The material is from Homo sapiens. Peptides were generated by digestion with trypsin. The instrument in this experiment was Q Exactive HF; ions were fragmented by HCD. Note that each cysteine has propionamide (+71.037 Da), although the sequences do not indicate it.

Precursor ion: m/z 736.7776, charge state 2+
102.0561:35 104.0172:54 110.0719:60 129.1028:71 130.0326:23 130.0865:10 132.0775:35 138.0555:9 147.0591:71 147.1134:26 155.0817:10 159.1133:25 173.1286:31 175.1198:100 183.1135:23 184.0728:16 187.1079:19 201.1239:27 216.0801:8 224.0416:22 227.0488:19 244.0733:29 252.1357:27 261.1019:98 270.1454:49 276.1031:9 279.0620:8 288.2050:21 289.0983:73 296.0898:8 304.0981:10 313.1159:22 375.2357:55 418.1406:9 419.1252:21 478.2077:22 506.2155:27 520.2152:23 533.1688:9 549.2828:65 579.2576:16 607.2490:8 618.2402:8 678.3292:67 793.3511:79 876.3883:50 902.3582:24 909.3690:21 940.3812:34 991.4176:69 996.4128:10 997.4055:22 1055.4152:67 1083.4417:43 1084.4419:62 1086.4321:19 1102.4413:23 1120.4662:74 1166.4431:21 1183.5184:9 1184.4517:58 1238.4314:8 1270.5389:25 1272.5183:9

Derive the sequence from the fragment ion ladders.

The 2+ precursor at m/z 736.7776 corresponds to a neutral mass of 1471.541 Da.

y series, reading in from the C-terminus, initial value water plus a proton (19.018):
y1 175.1198: +156.1020 = R
y2 288.2050: +113.0852 = L/I
y3 375.2357: +87.0307 = S
y4 549.2828: +174.0471 = C(+71.04)
y5 678.3292: +129.0464 = E
y6 793.3511: +115.0219 = D
y7 940.3812: +147.0301 = M(+15.99)
y8 1055.4152: +115.0340 = D
y9 1184.4517: +129.0365 = E
Step from the final y ion to the whole peptide (MH+): 288.10 = a gap that fits C(+71.04) + N (order open)

b ladder as read from the N-terminus, with a proton (1.007) as the base:
b2 289.0983: +288.0910 = a gap that fits C(+71.04) + N (order open)
b3 418.1406: +129.0423 = E
b4 533.1688: +115.0282 = D

The steps fix [288.0910]EDM[Oxidation]DECSLR, where a mass stands for residues that they leave open. L stands for leucine or isoleucine, which have the same mass.

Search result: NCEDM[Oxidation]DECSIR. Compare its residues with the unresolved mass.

NC[Propionamide] accounts for the 288.0910 gap (calc. 288.089).
The peptide's calculated mass is 1471.538 Da.

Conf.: very high, 99%
Peaks accounted for:
| m/z | ion |
|---|---|
| 102.0561 | imm. E |
| 175.1198 | y1 |
| 261.1019 | a2 |
| 288.2050 | y2 |
| 289.0983 | b2 |
| 375.2357 | y3 |
| 418.1406 | b3 |
| 419.1252 | internal-CED |
| 533.1688 | b4 |
| 549.2828 | y4 |
| 678.3292 | y5 |
| 793.3511 | y6 |
| 876.3883 | y7-CH4SO |
| 940.3812 | y7 |
| 991.4176 | y8-CH4SO |
| 1055.4152 | y8 |
| 1120.4662 | y9-CH4SO |
| 1166.4431 | y9-H2O |
| 1184.4517 | y9 |